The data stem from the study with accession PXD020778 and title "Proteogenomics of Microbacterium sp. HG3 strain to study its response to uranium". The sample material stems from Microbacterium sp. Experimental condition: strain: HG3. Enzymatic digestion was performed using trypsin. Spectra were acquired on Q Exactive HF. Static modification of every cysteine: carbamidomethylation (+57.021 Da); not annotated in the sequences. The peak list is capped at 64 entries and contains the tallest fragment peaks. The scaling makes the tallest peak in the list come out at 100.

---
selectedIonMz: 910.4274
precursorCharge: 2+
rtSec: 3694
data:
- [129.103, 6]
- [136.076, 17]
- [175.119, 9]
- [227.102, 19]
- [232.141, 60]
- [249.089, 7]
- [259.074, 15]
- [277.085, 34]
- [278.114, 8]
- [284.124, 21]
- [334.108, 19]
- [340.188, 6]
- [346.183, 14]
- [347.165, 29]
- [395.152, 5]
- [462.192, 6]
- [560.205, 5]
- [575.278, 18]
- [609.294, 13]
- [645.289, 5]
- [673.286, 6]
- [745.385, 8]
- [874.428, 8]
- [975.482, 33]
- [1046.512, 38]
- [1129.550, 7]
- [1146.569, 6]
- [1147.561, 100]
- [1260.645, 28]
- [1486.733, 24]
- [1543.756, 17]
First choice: M[+15.9949]EGPEITATEAVLDN[+0.9840]GR (99%)
Formula: C74H122N20O31S; Calculated monoisotopic mass: 1818.8306 Da; Precursor mass error: +5.3 ppm; Share of listed intensity explained: 88%; Backbone bonds with an ion: 13 of 16; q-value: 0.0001; Protein match: Polyribonucleotide nucleotidyltransferase (pnp, A0AAJ5SH08)
Fragment matches: 175.119 is y1 | 227.102 is internal-PE | 232.141 is y2 | 249.089 is a2 | 259.074 is b2-H2O | 277.085 is b2 | 284.124 is internal-EGP | 334.108 is b3 | 340.188 is internal-PEI | 347.165 is y3 | 462.192 is y4 | 560.205 is b5 | 575.278 is y5 | 645.289 is a6 | 673.286 is b6 | 745.385 is y7 | 874.428 is y8 | 975.482 is y9 | 1046.512 is y10 | 1129.550 is y11-H2O | 1147.561 is y11 | 1260.645 is y12 | 1486.733 is y14 | 1543.756 is y15